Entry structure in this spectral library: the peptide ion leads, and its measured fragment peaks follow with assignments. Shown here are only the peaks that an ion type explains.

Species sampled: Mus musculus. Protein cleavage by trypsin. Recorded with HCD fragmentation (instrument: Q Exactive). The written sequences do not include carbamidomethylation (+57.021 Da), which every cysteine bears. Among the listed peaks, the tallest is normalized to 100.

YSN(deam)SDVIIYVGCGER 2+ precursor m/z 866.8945
1483.700 (I=16) [y13 iso1]
1482.696 (I=11) [y13]
1280.635 (I=17) [y11]
1165.595 (I=19) [y10]
1066.532 (I=84) [y9]
953.451 (I=100) [y8]
840.367 (I=97) [y7]
780.349 (I=12) [b7]
762.330 (I=8) [b7-H2O]
677.301 (I=41) [y6]
667.250 (I=8) [b6]
649.241 (I=10) [b6-H2O]
639.262 (I=11) [a6]
578.234 (I=52) [y5]
568.189 (I=8) [b5]
550.178 (I=8) [b5-H2O]
521.215 (I=9) [y4]
504.191 (I=9) [y4-NH3]
417.162 (I=11) [int(N(deam)SDV)]
328.186 (I=7) [int(DVI)]
318.093 (I=18) [int(N(deam)SD)]
251.103 (I=14) [b2]
223.107 (I=16) [a2]
175.119 (I=20) [y1]
136.076 (I=35) [immonium Y]
Match probability: 98%